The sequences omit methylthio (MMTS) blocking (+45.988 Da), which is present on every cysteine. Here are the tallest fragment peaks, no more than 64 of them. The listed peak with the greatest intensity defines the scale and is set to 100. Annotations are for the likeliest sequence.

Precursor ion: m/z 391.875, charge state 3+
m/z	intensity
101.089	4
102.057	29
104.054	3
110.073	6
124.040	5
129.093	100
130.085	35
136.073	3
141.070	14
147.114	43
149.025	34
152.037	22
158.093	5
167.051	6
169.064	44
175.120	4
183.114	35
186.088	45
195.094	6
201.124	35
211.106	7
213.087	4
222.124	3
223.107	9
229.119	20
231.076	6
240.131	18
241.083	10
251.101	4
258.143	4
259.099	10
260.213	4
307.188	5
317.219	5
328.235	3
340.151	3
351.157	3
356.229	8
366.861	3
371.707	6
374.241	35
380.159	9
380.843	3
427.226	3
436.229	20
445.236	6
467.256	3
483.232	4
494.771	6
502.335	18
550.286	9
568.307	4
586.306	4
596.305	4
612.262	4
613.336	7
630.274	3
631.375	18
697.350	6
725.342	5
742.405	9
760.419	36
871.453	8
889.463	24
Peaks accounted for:
ion	m/z
y1	147.114
y3	317.219
y4	374.241
y5	502.335
y6	631.375
y7	760.419
y8	889.463
y8(2+)	445.236
y9(2+)	494.771
b2	186.088
y1-17	130.085
y4-18	356.229
y6-18(2+)	307.188
y7-18	742.405
y7-18(2+)	371.707
y8-18	871.453
y8-18(2+)	436.229
y10-17(2+)	550.286
a2	158.093
imm(E)	102.057
Interpretation: GQVEEEKGGIK
Match probability: 99%
PTMs: none
Molecular formula: C49H84N14O19
Bonds covered: 8 of 10
Observed mass: 1172.603 Da
Residues the ladder does not order: G1-Q2, G9-I10

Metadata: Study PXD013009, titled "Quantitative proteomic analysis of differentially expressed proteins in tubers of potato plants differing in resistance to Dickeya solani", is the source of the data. Sample species: Solanum tuberosum. The study compares tuber proteomes of potato cultivars and diploid Solanum hybrid clones that are highly resistant or susceptible to the soft-rot bacterium Dickeya solani. Tubers were wounded and inoculated with bacteria, mock-inoculated with water, or left intact, and sampled 8 hours later for label-free proteomics. Conditions of this sample: material: tuber tissue. Proteolysis: trypsin. Mass spectrometer used: Q Exactive.